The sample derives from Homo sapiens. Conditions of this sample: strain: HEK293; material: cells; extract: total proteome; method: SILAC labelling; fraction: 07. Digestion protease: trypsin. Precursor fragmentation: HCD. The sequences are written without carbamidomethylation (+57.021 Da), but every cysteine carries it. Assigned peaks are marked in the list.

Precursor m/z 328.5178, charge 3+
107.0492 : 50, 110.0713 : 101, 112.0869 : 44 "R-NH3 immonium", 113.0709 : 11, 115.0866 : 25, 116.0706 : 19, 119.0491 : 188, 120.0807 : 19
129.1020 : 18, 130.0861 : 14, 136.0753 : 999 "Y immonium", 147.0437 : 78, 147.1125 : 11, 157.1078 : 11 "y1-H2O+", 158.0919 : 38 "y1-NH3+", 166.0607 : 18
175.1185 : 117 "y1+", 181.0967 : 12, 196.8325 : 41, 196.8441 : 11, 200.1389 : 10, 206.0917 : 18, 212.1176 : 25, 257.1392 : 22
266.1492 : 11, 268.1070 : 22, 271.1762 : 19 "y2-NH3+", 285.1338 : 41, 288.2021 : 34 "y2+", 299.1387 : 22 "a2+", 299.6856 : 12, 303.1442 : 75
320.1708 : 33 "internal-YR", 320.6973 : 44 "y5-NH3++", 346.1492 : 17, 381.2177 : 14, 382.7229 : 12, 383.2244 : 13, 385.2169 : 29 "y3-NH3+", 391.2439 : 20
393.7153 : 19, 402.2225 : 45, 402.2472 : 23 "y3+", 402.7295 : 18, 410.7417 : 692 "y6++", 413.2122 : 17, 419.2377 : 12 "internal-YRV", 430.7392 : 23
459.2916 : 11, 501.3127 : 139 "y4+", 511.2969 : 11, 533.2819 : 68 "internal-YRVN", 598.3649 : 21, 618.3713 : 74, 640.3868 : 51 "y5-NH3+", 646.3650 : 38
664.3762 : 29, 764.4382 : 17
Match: YYRVNLR
P(correct): 99%
Close rivals: none
Chemical formula: C45H70N14O11 | Theoretical neutral mass: 982.5348 Da | Error: -3.3 ppm | Share of listed intensity explained: 65% | Cleavages seen: 5 of 6 | Protein match: Vitronectin (VTN, P04004) | Organism: Homo sapiens | Precursor neutral mass: 982.532 Da | Order not shown by the fragments: Y2-R3